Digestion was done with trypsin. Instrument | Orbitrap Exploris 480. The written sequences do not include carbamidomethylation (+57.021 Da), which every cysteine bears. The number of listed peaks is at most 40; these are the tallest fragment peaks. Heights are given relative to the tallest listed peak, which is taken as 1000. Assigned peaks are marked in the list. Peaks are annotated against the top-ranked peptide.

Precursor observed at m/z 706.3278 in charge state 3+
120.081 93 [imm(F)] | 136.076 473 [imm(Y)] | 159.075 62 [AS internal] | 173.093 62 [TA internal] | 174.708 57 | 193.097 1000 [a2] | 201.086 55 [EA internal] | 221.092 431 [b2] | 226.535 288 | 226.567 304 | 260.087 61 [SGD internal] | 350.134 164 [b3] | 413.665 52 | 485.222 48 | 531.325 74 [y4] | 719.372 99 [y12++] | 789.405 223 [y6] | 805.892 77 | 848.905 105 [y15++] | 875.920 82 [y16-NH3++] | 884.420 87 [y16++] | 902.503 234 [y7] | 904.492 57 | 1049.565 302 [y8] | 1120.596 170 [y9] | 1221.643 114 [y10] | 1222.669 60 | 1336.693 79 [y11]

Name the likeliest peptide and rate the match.
GYEASGDTDTAFLEEVREK
Chance of being right: 0.99

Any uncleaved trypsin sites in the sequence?
1 in total, after R17.

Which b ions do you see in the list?
b2 and b3.